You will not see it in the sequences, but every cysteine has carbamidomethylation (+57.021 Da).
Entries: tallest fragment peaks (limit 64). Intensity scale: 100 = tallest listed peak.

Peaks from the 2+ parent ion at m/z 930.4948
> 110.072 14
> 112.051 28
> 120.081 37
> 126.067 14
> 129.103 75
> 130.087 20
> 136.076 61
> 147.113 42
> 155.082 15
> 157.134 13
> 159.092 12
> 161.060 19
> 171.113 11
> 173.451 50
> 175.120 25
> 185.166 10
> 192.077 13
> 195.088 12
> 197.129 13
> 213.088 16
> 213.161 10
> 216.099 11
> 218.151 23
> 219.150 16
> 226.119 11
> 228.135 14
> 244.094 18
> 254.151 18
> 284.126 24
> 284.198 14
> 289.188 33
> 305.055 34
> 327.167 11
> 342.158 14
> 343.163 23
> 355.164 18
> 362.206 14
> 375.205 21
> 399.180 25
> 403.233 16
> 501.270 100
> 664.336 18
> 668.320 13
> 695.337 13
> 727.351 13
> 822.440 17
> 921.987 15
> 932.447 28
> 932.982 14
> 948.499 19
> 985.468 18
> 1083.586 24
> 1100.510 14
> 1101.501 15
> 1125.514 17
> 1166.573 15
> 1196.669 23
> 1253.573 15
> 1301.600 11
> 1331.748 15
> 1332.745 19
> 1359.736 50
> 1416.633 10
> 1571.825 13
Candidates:
1) LLREQGVSAELYPDAAK (90%)
Modified residues: none | Molecular formula: C82H134N22O27 | Error: -2.1 ppm | Explained intensity: 42% | Cleavages seen: 6 of 16 | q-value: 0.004 | Neutral mass: 1858.975 Da
Fragment annotation:
  147.113 y1
  218.151 y2
  289.188 y3
  501.270 y5
  664.336 y6
  1083.586 b10
  1196.669 b11
  1359.736 b12
  1571.825 b14
  129.103 y1-H2O
  130.087 y1-NH3
  1331.748 a12
  921.987 precursor-NH3++
  284.126 internal PDA
  355.164 internal PDAA
  136.076 imm Y
  1332.745 a12 13C

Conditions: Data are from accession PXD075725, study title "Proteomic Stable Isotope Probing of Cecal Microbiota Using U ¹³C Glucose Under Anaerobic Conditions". Experimental condition: organism: mouse cecal microbiota; treatment: 100% U-13C glucose labelling; medium: deoxygenated M9 medium with 0.3 g/L sodium thioglycolate; setting: anaerobic incubation. Digest: trypsin. Setup: Orbitrap Fusion Lumos, HCD.